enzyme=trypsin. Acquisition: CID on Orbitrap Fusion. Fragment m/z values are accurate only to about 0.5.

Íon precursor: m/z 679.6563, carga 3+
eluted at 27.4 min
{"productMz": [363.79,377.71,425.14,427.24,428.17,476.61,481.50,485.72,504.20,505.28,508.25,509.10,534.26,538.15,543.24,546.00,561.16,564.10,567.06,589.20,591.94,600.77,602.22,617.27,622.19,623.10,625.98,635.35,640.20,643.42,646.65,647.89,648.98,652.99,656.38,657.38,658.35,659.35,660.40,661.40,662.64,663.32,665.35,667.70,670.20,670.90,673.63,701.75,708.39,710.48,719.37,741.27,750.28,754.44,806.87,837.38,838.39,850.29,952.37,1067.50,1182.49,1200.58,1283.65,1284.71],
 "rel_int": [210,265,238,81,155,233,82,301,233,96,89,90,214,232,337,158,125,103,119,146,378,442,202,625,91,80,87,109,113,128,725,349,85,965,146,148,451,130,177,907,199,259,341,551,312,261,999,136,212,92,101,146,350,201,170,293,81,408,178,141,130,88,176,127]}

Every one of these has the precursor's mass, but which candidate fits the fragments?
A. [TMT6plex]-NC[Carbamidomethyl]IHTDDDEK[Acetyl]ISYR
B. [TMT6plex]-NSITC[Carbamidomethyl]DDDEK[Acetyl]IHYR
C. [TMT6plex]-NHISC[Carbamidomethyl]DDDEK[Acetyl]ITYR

A, which is [TMT6plex]-NC[Carbamidomethyl]IHTDDDEK[Acetyl]ISYR.

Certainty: very high, 99%
Fragment matches: y3+ (425.14); y4+ (538.15); y5+ (708.39); y6+ (837.38); y7++ (476.61); y8+ (1067.50); y9+ (1182.49); y9++ (591.94); y10+ (1283.65); b2+ (504.20); b3+ (617.27); b4+ (754.44); b4++ (377.71); b5++ (428.17); b6++ (485.72); b7++ (543.24); b8+ (1200.58); b8++ (600.77); b9++ (665.35); b10++ (750.28); b11++ (806.87); b12++ (850.29); b9-H2O++ (656.38); b10-H2O++ (741.27); a3+ (589.20); y8++ or b7-H2O++ (534.26); y7+ or b6-H2O+ (952.37); parent-H2O+++ (673.63); b2+ iso1 (505.28); y10+ iso1 (1284.71)